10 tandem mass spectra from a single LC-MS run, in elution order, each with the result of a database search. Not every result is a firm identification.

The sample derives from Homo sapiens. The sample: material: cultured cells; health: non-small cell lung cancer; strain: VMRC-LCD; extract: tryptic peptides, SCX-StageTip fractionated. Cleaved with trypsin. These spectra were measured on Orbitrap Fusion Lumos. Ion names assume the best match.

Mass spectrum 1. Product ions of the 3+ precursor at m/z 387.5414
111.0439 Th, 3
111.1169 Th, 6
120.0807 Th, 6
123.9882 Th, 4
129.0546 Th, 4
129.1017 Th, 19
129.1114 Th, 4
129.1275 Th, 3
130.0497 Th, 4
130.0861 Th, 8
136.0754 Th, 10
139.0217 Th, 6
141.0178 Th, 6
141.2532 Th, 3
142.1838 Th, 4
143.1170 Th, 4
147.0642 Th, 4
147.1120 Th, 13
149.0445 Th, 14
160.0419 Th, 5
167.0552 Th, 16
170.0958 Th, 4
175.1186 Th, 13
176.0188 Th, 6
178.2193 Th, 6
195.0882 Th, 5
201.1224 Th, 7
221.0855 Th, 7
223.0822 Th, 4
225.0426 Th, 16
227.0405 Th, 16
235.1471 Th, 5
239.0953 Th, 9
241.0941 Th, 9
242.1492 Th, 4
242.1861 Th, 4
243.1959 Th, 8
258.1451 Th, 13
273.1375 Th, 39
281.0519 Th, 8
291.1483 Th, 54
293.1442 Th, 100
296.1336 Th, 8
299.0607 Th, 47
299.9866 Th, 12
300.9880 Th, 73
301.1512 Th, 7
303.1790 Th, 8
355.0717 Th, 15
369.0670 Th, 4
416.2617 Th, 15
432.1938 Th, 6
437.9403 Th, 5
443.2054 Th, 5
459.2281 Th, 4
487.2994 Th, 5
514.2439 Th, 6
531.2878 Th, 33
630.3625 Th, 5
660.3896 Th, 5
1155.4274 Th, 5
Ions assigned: {"175.12": "y1 +R", "303.18": "y2 +Q", "416.26": "y3 +I", "531.29": "y4 +D", "630.36": "y5 +V", "301.15": "b3 +GKD", "432.19": "b4 +M"}
Top candidate: GKDMVVDIQR
Match confidence: fairly confident
From protein: Nuclear migration protein nudC (NUDC, Q9Y266)

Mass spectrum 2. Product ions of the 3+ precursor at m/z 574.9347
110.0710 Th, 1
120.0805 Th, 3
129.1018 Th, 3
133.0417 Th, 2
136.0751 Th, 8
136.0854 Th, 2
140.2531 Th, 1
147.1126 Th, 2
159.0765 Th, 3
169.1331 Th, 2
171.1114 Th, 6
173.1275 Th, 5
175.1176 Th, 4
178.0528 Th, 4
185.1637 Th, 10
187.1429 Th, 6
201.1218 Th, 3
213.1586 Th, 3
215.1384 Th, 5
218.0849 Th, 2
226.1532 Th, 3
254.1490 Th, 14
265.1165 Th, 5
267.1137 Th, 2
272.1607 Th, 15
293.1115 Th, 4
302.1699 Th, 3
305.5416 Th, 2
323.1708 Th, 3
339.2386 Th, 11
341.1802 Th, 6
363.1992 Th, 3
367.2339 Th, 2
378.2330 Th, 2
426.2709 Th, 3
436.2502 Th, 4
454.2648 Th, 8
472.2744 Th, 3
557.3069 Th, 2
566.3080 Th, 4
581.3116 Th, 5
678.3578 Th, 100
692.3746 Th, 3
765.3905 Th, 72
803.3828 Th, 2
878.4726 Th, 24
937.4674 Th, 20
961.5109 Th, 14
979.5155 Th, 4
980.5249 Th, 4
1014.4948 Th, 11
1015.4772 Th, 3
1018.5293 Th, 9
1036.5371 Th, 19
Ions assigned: no assignments
Top candidate: no confident match

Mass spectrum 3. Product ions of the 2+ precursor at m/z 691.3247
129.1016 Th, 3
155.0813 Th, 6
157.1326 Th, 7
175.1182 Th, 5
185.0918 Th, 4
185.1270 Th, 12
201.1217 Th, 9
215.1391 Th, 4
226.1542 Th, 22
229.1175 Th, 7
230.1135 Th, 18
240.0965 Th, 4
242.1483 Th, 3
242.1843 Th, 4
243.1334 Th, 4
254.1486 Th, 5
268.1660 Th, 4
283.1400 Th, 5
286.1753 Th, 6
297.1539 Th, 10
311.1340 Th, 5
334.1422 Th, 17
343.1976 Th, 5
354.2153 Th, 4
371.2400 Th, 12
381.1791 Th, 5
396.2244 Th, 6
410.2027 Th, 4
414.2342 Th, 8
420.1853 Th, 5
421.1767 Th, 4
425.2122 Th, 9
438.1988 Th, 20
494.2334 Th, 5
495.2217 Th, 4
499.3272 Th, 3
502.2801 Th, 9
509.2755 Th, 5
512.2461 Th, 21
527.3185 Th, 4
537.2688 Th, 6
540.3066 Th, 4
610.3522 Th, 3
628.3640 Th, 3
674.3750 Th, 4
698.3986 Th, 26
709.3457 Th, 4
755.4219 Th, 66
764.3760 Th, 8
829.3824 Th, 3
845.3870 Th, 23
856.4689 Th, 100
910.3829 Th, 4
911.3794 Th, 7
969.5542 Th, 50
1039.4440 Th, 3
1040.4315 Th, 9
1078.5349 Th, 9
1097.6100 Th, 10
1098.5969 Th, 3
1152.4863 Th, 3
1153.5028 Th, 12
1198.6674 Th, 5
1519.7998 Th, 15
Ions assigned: {"334.14": "y3 +PSM", "421.18": "y4 +S", "845.39": "y8", "381.18": "b4", "438.20": "b5 +G", "537.27": "b6 +V", "420.19": "b5-H2O", "155.08": "a2", "410.20": "a5", "509.28": "a6"}
Top candidate: [Gln->pyro-Glu]-QATPGVPAQQSPSM
Match confidence: fairly confident
From protein: Lysine-specific histone demethylase 1A (KDM1A, O60341)

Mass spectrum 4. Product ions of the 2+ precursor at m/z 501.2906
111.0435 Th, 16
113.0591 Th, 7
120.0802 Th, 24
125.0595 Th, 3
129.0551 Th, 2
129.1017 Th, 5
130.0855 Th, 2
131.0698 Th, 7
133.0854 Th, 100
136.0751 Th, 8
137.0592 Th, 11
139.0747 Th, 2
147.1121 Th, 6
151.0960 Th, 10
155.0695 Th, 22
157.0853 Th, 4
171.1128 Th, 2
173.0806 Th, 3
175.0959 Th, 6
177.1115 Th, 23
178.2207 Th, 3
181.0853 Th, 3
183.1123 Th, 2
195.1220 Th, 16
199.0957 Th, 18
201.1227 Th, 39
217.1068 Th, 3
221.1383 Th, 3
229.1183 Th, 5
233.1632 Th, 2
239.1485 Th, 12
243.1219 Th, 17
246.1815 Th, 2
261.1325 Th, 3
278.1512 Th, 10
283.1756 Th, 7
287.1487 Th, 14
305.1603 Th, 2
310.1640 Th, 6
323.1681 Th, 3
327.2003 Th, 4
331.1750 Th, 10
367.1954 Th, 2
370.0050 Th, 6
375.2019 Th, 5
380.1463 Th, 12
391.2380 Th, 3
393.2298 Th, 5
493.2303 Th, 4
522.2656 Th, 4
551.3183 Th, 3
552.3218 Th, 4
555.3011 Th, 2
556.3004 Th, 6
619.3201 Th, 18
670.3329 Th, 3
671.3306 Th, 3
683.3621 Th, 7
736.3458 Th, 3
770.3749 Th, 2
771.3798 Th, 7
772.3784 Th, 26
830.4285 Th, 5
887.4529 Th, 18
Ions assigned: no assignments
Top candidate: none found

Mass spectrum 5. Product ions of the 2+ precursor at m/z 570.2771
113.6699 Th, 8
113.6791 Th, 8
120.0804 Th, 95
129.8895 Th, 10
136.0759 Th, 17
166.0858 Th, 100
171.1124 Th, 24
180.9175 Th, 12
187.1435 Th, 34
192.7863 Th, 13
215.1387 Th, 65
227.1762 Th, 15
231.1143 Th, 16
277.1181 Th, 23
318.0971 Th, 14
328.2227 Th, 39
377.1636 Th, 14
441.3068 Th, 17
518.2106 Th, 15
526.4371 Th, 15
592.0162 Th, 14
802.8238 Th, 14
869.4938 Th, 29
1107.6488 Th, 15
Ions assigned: {"166.09": "y1 +F", "215.14": "b2 +TL", "328.22": "b3 +L", "441.31": "b4 +L", "277.12": "y2-H2O", "187.14": "a2", "227.18": "internal LL", "120.08": "imm. F"}
Top candidate: TLLLSSDDEF
Match confidence: fairly confident
From protein: Transmembrane protein 184B (TMEM184B, Q9Y519)

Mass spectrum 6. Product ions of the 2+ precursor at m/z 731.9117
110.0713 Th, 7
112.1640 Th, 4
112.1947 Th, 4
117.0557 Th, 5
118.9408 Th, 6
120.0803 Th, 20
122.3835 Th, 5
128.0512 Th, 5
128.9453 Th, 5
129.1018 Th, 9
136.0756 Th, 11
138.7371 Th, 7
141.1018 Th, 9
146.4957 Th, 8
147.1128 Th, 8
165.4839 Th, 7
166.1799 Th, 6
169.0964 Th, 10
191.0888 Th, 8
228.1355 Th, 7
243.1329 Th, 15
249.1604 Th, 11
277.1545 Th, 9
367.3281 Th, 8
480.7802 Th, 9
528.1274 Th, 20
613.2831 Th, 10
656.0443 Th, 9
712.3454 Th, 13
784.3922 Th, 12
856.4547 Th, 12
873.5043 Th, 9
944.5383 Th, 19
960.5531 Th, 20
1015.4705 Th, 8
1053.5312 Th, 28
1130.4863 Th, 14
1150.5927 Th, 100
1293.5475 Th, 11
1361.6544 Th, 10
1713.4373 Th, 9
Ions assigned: {"147.11": "y1 +K", "873.50": "y8", "944.54": "y9 +A", "243.13": "b2 +LE", "129.10": "y1-H2O", "136.08": "imm. Y"}
Top candidate: LELYAQATEALLK
Match confidence: fairly confident
From protein: Nondiscriminating glutamyl-tRNA synthetase EARS2, mitochondrial (EARS2, Q5JPH6)

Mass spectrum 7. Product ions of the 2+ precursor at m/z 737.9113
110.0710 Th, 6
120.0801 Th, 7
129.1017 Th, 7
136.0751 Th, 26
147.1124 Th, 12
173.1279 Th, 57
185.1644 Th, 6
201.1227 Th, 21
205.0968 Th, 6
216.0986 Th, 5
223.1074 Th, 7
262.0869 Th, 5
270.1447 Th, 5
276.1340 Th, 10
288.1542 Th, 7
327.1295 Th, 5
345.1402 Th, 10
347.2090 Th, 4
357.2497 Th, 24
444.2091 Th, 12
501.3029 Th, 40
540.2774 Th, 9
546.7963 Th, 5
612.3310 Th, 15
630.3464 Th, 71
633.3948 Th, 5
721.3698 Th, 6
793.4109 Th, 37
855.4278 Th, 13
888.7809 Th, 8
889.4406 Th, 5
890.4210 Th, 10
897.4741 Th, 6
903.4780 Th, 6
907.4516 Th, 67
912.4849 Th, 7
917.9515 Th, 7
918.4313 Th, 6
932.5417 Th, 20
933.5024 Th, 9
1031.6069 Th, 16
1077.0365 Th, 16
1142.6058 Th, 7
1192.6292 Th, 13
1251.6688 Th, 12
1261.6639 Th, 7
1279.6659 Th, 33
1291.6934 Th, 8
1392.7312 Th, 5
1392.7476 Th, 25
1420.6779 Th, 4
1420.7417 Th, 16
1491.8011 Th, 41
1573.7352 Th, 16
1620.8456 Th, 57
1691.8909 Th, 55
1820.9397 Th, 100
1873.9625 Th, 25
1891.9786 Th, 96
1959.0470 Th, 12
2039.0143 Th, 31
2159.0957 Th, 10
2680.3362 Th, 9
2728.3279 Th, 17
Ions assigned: {"147.11": "y1 +K", "633.39": "y5", "932.54": "y8 +GIE", "1031.61": "y9 +V", "345.14": "b3 +[Acetyl]-SSQ", "444.21": "b4 +V", "129.10": "y1-H2O", "327.13": "b3-H2O", "136.08": "imm. Y"}
Top candidate: [Acetyl]-SSQVVGIEPLYIK
Match confidence: fairly confident
From protein: Steroid hormone receptor ERR1 (ESRRA, P11474)

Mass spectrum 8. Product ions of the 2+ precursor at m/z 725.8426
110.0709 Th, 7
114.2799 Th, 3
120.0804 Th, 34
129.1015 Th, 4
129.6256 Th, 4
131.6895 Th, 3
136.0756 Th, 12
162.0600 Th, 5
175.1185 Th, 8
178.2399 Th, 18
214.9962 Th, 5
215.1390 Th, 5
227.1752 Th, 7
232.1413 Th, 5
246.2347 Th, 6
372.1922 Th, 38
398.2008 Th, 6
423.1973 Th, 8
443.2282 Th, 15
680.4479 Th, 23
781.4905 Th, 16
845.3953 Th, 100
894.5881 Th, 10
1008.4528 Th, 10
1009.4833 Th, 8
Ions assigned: {"175.12": "y1 +R", "845.40": "y8", "423.20": "y8^2+", "1008.45": "y9 +Y", "372.19": "b3 +[Gln->pyro-Glu]-QLF", "443.23": "b4 +A", "120.08": "imm. F", "136.08": "imm. Y"}
Top candidate: [Gln->pyro-Glu]-QLFAYPGC[Carbamidomethyl]DAGIR
Match confidence: fairly confident
From protein: Lipopolysaccharide-responsive and beige-like anchor protein (LRBA, P50851)

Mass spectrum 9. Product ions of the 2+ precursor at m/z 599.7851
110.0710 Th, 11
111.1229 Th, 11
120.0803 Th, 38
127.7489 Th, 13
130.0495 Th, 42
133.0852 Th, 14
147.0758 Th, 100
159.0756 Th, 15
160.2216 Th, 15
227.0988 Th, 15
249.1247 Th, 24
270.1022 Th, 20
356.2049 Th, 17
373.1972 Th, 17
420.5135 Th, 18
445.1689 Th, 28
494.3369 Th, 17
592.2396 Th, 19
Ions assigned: {"147.08": "y1 +Q", "130.05": "y1-NH3", "445.17": "b4-H2O", "592.24": "b5-H2O", "249.12": "a2", "120.08": "imm. F"}
Top candidate: EFDAFVETLQ
Match confidence: tentative

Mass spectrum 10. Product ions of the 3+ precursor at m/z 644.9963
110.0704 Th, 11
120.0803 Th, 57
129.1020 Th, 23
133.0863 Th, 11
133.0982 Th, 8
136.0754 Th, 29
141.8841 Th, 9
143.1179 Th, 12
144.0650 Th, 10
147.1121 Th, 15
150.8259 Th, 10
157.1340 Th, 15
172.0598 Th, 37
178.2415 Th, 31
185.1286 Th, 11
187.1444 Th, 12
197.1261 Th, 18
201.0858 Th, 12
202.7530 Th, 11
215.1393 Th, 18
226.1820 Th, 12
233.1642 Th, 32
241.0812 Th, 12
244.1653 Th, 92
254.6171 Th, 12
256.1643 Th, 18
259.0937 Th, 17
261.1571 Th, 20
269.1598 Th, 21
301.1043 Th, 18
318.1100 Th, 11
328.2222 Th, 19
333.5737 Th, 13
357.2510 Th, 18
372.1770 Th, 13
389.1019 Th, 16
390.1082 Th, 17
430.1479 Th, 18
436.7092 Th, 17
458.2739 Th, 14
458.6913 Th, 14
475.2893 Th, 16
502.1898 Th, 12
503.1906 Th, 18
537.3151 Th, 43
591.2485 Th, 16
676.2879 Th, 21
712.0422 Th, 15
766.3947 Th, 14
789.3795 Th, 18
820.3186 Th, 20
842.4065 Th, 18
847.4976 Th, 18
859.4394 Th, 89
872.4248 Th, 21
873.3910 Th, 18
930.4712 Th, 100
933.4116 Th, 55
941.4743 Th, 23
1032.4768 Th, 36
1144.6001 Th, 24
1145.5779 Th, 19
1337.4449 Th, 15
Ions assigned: {"147.11": "y1 +K", "244.17": "y2 +P", "357.25": "y3 +L", "859.44": "y7", "930.47": "y8 +A", "1144.60": "y10 +TL", "261.16": "b2 +FL", "676.29": "b6", "789.38": "b7 +L", "129.10": "y1-H2O", "842.41": "y7-NH3", "872.42": "b8-H2O", "873.39": "b8-NH3", "233.16": "a2", "328.22": "internal LTL", "390.11": "internal DC[Carbamidomethyl]N", "503.19": "internal DC[Carbamidomethyl]NL", "120.08": "imm. F"}
Top candidate: FLDGNELTLADC[Carbamidomethyl]NLLPK
Match confidence: confident
From protein: Chloride intracellular channel protein 1 (CLIC1, O00299)